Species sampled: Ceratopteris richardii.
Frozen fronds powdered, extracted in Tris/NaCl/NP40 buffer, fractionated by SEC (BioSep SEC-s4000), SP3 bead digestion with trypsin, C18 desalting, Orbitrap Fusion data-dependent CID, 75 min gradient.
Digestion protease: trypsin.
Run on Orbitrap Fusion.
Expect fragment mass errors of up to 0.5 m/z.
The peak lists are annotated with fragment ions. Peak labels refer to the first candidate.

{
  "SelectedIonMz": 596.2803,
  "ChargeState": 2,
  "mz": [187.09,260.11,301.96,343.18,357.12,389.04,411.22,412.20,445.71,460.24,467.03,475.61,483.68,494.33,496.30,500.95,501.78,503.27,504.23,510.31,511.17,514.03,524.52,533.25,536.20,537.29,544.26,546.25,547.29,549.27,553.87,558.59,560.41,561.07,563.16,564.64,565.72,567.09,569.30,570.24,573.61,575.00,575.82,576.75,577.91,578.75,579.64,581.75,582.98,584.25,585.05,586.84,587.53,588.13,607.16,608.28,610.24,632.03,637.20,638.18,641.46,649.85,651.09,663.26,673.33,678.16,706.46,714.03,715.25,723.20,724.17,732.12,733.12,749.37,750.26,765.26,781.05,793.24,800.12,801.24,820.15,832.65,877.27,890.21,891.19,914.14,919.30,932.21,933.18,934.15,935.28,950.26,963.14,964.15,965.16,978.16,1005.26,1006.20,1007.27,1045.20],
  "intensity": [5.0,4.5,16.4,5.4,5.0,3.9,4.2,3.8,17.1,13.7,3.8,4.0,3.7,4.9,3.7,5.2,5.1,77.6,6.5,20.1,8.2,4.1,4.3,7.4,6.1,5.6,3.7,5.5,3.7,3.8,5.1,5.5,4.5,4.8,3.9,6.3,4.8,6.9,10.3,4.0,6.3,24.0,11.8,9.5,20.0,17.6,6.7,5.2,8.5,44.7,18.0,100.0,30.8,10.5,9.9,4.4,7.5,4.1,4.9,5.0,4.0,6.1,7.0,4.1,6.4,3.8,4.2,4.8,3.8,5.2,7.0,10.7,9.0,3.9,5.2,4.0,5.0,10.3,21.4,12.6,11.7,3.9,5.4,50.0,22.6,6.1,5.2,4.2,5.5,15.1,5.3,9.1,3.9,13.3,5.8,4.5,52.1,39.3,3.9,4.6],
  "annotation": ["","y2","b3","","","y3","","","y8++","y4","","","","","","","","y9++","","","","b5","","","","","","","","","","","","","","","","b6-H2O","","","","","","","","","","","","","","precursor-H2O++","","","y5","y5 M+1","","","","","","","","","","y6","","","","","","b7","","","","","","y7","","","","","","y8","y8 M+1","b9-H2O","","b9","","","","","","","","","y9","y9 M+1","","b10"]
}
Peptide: ADDPDAFAELK - 99%
PTMs: none; Elemental formula: C52H78N12O20; Monoisotopic mass: 1190.5455 Da; Error: +0.4 ppm; Share of listed intensity explained: 43%; Bonds covered: 9 of 10; Measured neutral mass: 1190.546 Da; Order not shown by the fragments: A1-D2